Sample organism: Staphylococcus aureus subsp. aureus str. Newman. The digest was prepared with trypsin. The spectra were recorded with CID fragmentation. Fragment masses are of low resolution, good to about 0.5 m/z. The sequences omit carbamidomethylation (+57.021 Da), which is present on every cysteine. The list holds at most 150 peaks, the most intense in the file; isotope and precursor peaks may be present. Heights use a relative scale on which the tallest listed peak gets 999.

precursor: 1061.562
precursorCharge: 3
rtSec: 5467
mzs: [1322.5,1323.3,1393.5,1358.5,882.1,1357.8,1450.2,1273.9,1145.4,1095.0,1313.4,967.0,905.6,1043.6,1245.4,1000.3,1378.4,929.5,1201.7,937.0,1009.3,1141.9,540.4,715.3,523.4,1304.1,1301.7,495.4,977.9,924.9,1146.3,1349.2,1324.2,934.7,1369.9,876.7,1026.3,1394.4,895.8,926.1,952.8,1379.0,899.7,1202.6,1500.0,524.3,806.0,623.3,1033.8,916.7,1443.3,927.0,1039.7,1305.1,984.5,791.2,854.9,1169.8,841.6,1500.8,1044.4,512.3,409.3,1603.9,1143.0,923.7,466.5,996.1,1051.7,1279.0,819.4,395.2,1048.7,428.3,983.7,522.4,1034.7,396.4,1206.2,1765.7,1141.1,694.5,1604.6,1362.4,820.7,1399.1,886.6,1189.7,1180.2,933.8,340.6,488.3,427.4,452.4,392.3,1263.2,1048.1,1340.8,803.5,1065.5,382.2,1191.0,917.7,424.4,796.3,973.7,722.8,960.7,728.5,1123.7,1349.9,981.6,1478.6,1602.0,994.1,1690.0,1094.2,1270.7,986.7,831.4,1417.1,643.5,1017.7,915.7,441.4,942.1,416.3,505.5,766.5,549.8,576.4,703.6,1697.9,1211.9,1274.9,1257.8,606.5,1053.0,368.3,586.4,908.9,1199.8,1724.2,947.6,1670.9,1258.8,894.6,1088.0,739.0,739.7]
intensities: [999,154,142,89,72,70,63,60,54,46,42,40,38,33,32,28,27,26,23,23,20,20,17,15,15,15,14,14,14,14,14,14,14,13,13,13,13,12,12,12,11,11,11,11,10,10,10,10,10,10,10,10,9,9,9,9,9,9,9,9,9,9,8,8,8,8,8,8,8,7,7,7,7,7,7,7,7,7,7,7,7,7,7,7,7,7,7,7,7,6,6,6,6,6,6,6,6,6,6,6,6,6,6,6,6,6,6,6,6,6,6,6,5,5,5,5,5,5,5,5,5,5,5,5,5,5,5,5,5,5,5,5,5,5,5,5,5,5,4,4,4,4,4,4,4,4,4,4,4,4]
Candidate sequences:
#1 GQVLAAPGSITPHTEFK(+8)AEVYVLSK(+8)DEGGR(+10) (confidence 0.90)
Molecular formula: C122[13C]18H222N30[15N]8O45
Monoisotopic mass: 3181.6618 Da
Explained intensity: 53%
Bonds covered: 8 of 29
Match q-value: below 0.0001
Source protein: Elongation factor Tu (tuf, A6QEK0)
Position in protein: 290-319
Protein's organism: Staphylococcus aureus
Order not fixed by the main ion series: G1-V3, S9-I10, T11-D26, E27-R30
Marked peaks: y24 3+ (882.1), y25 3+ (905.6), y26 3+ (929.5), y27 3+ (967.0), y20 2+ (1145.4), y22 2+ (1245.4), y23 2+ (1273.9), y24 2+ (1322.5), y25 2+ (1357.8), b26 2+ (1378.4), y26 2+ (1393.5), y27 2+ (1450.2)